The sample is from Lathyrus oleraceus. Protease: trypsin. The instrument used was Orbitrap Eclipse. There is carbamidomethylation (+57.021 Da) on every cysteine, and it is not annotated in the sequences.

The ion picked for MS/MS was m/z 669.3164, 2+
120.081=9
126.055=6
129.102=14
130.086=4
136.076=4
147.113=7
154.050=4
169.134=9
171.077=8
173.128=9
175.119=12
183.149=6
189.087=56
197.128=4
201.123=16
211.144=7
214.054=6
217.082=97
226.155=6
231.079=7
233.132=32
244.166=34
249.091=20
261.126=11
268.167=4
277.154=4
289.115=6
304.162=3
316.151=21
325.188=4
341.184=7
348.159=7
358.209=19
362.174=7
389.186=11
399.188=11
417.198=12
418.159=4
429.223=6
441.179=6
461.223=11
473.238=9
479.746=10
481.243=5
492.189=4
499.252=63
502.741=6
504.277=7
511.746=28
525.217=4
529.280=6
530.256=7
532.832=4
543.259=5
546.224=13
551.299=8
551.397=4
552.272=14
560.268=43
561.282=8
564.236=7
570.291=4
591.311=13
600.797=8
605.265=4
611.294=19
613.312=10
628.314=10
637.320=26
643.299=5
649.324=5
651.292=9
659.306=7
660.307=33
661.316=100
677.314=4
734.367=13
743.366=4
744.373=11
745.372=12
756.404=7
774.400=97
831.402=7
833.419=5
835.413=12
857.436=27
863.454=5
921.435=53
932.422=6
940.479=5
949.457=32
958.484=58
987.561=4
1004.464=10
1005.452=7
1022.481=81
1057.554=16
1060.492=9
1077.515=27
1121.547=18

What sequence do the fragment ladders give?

For precursor m/z 669.3164 and charge 2+: neutral mass 1336.618 Da.

Starting from water plus a proton (19.018), the y series reads from the C-terminus:
y1 147.113: +128.095 = K
y2 244.166: +97.053 = P
y3 358.209: +114.043 = N
y4 473.238: +115.029 = D
y5 560.268: +87.030 = S
y6 661.316: +101.048 = T
y7 774.400: +113.084 = L/I
y8 921.435: +147.035 = M(+15.99)
y9 1022.481: +101.046 = T
y10 1121.547: +99.066 = V
Step from the last y ion to MH+: 216.08 = tentatively D + T, or E + S, order unknown

From a start of one proton (1.007), the b ions read from the N-terminal end:
b2 217.082: +216.075 = tentatively D + T, or E + S, order unknown
b3 316.151: +99.069 = V
b4 417.198: +101.047 = T
b5 564.236: +147.038 = M(+15.99)
b6 677.314: +113.078 = L/I

From these steps alone: <216.075>VTM[Oxidation]LTSDNPK. L stands for leucine or isoleucine, which have the same mass.

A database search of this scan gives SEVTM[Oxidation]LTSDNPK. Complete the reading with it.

216.075: SE, 216.075 by calculation
Total: 1336.618 Da calculated, 1336.618 Da from the precursor.

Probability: 99%
Peak identities:
mz,ion
129.102,y1-H2O+
130.086,y1-NH3+
147.113,y1+
173.128,int VT-CO
189.087,a2+
201.123,int VT
217.082,b2+
226.155,y2-H2O+
231.079,int TM[Oxidation]-H2O
233.132,int M[Oxidation]L-CO
244.166,y2+
249.091,int TM[Oxidation]
261.126,int M[Oxidation]L
316.151,b3+
341.184,y3-NH3+
348.159,int VTM[Oxidation]
358.209,y3+
362.174,int TM[Oxidation]L
399.188,b4-H2O+
417.198,b4+
418.159,int TSDN
429.223,y8-CH4SO++
461.223,y8++
473.238,y4+
479.746,y9-CH4SO++
502.741,y9-H2O++
511.746,y9++
529.280,y10-CH4SO++
546.224,b5-H2O+
552.272,y10-H2O++
560.268,y5+
561.282,y10++
564.236,b5+
637.320,prec-CH4SO++
643.299,y6-H2O+
649.324,a6+
659.306,b6-H2O+
660.307,prec-H2O++
661.316,y6+
677.314,b6+
774.400,y7+
857.436,y8-CH4SO+
921.435,y8+
958.484,y9-CH4SO+
1004.464,y9-H2O+
1005.452,y9-NH3+
1022.481,y9+
1057.554,y10-CH4SO+
1121.547,y10+